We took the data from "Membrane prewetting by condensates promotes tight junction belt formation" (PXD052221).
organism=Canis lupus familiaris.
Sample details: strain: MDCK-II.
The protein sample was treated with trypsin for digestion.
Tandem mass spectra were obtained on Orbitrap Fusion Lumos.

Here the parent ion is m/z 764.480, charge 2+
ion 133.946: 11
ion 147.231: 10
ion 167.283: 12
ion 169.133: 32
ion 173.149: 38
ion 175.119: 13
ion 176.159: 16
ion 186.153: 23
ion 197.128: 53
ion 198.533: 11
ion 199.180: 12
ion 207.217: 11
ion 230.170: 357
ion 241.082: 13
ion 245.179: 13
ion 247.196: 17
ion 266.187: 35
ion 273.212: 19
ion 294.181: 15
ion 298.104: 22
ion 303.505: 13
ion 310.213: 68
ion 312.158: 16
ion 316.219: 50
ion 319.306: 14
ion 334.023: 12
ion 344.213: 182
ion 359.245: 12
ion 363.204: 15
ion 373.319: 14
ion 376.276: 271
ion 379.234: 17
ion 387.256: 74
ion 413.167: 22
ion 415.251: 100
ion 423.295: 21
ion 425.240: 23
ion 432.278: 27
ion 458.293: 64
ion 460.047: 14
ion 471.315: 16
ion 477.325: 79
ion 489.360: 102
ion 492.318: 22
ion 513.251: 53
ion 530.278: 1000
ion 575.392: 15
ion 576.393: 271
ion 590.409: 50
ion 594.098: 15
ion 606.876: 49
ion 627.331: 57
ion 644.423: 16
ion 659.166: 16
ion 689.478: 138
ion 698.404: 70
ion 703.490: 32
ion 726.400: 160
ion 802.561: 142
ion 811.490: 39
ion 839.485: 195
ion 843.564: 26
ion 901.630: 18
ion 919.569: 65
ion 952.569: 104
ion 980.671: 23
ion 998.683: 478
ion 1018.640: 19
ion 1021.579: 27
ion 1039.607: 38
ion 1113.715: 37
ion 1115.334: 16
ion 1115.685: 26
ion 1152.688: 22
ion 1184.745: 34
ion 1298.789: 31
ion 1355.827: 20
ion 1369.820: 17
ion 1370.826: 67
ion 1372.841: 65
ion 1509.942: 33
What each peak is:
530.28	b3
998.68	y7
230.17	tag ion
576.39	y3
376.28	y1
839.49	b6
344.21	b1
726.40	b5
802.56	y5
689.48	y4
952.57	b7
489.36	y2
415.25	b2
387.26	a2
698.40	a5
310.21	internal PVL
627.33	b4
197.13	internal PV
513.25	b3-17
316.22	a1
811.49	a6
1039.61	b8
1113.72	y8
1184.75	y9
169.13	internal PV-28
425.24	internal DPVL
980.67	y7-18
1152.69	b9
423.30	internal PVLI
901.63	y6
312.16	internal DPV
Peptide candidates:
- (tmt)-NADPVLISLK(tmt) (99%)
Modifications: a TMT 6/10/11-plex tag on the N-terminus and a TMT 6/10/11-plex tag on K10
Calculated mass: 1526.9438 Da
Share of listed intensity explained: 77%
Order not fixed by the main ion series: none